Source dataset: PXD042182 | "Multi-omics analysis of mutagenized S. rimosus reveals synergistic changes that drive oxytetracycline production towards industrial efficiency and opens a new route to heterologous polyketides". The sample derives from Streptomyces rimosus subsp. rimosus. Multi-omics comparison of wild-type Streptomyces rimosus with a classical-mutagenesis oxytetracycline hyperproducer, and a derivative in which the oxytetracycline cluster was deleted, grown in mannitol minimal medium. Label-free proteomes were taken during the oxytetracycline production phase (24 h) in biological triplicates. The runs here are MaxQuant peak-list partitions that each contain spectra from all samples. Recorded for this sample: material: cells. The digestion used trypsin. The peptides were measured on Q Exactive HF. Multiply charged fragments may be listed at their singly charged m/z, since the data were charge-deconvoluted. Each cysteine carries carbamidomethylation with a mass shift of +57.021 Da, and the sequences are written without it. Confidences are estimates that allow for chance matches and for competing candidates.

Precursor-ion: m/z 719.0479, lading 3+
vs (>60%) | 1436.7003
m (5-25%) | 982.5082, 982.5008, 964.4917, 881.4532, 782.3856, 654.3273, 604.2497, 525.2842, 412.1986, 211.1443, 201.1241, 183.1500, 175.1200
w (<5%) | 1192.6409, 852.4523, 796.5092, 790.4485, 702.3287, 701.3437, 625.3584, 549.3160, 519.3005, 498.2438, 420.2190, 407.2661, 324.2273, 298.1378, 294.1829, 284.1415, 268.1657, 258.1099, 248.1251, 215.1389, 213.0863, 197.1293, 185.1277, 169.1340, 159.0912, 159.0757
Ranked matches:
* PWQIEQVTPILTEALTSTGA, 90%
Chemical formula: C97H155N23O32
Calculated mass: 2154.1208 Da
Intensity explained: 29%
Cleavages seen: 9 of 19
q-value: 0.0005
Protein: Ribonuclease D (rnd, A0ABY3YY43)
Order taken from the database: P1-W2, P9-I10, L11-S17, T18-A20
Assignments: {"248.1251": "y3", "284.1415": "b2", "412.1986": "b3", "525.2842": "b4", "654.3273": "b5", "782.3856": "b6", "881.4532": "b7", "982.5008": "b8", "1192.6409": "b10", "964.4917": "b8-H2O", "324.2273": "internal PIL", "625.3584": "internal PILTEA", "159.0912": "imm(W)"}